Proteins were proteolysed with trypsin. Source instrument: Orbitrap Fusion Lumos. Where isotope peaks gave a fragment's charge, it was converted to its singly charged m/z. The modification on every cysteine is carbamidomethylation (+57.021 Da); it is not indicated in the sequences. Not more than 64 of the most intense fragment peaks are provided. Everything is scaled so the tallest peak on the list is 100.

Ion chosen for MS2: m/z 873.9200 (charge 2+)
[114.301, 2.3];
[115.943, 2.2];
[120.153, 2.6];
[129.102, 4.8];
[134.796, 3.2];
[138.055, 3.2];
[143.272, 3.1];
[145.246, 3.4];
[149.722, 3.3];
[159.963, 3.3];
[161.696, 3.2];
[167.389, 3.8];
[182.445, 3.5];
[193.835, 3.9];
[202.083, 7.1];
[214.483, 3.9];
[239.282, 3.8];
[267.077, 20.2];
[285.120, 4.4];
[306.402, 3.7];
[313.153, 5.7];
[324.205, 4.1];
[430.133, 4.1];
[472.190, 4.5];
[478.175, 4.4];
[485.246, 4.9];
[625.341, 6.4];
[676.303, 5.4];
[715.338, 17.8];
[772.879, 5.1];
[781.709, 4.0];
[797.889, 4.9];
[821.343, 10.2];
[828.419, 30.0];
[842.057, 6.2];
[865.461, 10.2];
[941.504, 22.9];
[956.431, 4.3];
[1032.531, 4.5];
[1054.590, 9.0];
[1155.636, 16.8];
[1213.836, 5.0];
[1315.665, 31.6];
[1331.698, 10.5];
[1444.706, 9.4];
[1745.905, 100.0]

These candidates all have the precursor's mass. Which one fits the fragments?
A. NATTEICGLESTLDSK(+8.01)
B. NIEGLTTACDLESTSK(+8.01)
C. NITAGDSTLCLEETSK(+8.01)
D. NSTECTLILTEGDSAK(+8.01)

D; NSTECTLILTEGDSAK(+8.01).

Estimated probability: 99%
Identified fragments: y12 1315.665, y8 828.419, y9 941.504, y7 715.338, y11 1155.636, y13 1444.706, y10 1054.590, b2 202.083, y5 485.246, b3-H2O 285.120